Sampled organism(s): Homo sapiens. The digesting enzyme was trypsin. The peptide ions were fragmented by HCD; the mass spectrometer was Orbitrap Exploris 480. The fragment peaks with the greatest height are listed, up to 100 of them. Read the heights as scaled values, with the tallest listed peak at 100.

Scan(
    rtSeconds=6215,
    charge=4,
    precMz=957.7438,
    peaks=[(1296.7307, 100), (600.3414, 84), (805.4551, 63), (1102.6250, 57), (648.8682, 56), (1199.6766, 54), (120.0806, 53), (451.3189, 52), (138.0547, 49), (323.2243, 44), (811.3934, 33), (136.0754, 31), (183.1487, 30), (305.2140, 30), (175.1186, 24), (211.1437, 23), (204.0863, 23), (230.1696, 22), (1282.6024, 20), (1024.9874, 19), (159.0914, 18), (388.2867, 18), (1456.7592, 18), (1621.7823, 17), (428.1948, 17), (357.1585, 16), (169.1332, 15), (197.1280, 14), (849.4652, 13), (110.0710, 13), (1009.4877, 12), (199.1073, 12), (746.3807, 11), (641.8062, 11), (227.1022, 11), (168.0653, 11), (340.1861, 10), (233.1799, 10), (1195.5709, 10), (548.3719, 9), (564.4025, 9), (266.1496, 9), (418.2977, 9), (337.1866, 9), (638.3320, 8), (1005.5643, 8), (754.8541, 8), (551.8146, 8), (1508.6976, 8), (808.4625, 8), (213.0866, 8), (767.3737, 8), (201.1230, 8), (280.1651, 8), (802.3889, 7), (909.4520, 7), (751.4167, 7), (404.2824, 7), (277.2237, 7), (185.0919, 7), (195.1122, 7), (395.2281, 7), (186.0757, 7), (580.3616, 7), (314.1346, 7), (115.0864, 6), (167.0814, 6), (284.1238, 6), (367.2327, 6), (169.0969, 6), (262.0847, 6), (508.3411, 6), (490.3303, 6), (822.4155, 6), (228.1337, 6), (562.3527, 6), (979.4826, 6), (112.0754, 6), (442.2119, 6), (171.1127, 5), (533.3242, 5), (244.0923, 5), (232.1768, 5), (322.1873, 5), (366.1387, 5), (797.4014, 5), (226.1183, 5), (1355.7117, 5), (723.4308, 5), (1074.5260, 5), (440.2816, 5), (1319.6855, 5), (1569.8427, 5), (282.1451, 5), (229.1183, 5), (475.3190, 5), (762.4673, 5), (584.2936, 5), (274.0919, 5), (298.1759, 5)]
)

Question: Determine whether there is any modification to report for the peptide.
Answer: Yes, as follows: carbamidomethylation on C1, a TMTpro tag on K6, carbamidomethylation on C14 and carbamidomethylation on C19.

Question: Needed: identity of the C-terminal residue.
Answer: Arginine, i.e. R.

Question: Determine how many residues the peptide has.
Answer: It contains 31 residues.

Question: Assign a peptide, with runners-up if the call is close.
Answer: C(+57.02)TEEGK(+304.21)WSPELPVC(+57.02)APIIC(+57.02)PPPSIPTFATLR (secure, 99%)

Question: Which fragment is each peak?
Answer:
Imm-F	120.0806
Imm-W	159.0914
int(SP-H2O)	167.0814
int(AP)	169.0969
int(PV-CO)	169.1332
int(PT-CO)	171.1127
y1	175.1186
int(LP-CO)	183.1487
int(SP)	185.0919
int(PP)	195.1122
int(PV)	197.1280
int(PT)	199.1073
int(SI)	201.1230
int(LP)	211.1437
int(PE)	227.1022
b2	262.0847
int(PSI-H2O)	280.1651
int(PPS)	282.1451
int(PSI)	298.1759
tag ion	305.2140
int(SPE)	314.1346
int(PEL)	340.1861
int(PVC(+57.02))	357.1585
int(PPSI)	395.2281
int(PVC(+57.02)A)	428.1948
int(C(+57.02)API)	442.2119
int(GK(+304.21))	490.3303
y10(2+)	551.8146
y11(2+)	600.3414
int(PVC(+57.02)API)	638.3320
b8(2+)	641.8062
y12(2+)	648.8682
b10(2+)	754.8541
b11-H2O(2+)	802.3889
y7	805.4551
b11(2+)	811.3934
b13(2+)	909.4520
y9	1005.5643
b6	1009.4877
b15(2+)	1024.9874
y10	1102.6250
b7	1195.5709
y11	1199.6766
b8	1282.6024
y12	1296.7307
y13	1456.7592
b10	1508.6976
y14	1569.8427
b11	1621.7823

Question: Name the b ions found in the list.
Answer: b2, b6, b7, b8, b10, b11, b13 and b15.